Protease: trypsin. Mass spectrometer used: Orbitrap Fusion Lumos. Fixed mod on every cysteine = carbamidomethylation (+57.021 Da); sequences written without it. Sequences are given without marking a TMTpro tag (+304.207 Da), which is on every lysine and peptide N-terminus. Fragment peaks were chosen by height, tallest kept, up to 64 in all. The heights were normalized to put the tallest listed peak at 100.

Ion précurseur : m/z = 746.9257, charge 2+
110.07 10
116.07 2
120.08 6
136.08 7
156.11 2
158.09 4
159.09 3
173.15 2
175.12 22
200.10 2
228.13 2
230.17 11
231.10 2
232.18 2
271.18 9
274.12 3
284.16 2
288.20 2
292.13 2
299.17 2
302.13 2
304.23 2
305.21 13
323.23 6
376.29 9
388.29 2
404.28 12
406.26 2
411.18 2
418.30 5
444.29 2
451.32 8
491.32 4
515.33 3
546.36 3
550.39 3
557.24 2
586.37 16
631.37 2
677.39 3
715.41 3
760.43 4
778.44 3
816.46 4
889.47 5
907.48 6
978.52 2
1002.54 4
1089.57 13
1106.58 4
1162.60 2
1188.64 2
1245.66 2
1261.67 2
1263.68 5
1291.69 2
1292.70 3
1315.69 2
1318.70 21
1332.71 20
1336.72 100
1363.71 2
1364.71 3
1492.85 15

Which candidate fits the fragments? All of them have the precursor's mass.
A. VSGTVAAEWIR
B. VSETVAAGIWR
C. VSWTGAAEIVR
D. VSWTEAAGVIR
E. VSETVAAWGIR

VSWTEAAGVIR, listed as D. b and y ions with a match: 6 for A, 5 for B, 10 for C, 16 for D and 6 for E.

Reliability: very high, 99%
Peak labels: y1-NH3 158.09, Imm-W 159.09, y1 175.12, internal AAG 200.10, internal AGV 228.13, y2-NH3 271.18, y2 288.20, internal AAGV 299.17, internal TEA 302.13, intact tag 305.21, a1 376.29, b1 404.28, y4 444.29, b2 491.32, y5 515.33, y6 586.37, b3 677.39, y7 715.41, b4-H2O 760.43, b4 778.44, y8 816.46, b5-H2O 889.47, b5 907.48, b6 978.52, y9 1002.54, y10 1089.57, b8 1106.58, prec 1492.85